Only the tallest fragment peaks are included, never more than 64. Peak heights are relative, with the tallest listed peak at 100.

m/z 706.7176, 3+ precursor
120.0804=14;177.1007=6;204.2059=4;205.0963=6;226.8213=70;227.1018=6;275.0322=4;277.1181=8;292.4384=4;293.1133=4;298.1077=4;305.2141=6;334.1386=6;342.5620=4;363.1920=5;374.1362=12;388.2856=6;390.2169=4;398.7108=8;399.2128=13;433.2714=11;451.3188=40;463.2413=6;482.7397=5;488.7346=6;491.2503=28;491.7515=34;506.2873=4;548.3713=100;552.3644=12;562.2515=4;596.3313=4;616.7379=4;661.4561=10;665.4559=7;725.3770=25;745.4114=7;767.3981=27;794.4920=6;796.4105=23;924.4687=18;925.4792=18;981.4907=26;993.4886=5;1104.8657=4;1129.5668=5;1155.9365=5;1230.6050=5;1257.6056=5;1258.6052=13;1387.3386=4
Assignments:
mz,ion
120.0804,Imm-F
305.2141,tag ion
433.2714,y5++
451.3188,y1+
506.2873,b2+
552.3644,y2+
665.4559,y3+
767.3981,b4+
794.4920,y4+
993.4886,b6+
Best hit: [+304.2071]-NSFNPEM[+15.9949]IAELTK[+304.2071]
Match probability: 99%
Runners-up: none in contention
Modified residues: a TMTpro tag on the N-terminus, oxidation on M7 and a TMTpro tag on K13
Elemental formula: C81[13C]14H154N18[15N]4O29S
Calculated monoisotopic mass: 2117.1324 Da
Mass error: -0.7 ppm
Cleavages seen: 8 of 12
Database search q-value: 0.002
From protein: Enoyl-CoA hydratase/isomerase family protein (Bd3579, Q6MHG6)
Protein positions: 24-36
Protein's organism: Bdellovibrio bacteriovorus
Neutral mass: 2117.131 Da
Probably mixed in: [+304.2071]-QYEAQGFEVVIPK[+304.2071], charge 3, m/z 706.07; its peaks: y2+ 548.3713, b2+ 596.3313, y3+ 661.4561, b3+ 725.3770, b4+ 796.4105, b5+ 924.4687, b6+ 981.4907, b8+ 1257.6056

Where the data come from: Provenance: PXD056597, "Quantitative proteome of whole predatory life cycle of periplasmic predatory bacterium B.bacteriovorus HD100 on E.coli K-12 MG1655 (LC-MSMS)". The sample comes from Bdellovibrio bacteriovorus HD100. Recorded for this sample: strain: HD100 and K-12 MG1655; material: cell pellet; genotype: wild type; medium: Ca/HEPES buffer. Protease used: trypsin. Spectra were acquired on Orbitrap Fusion Lumos.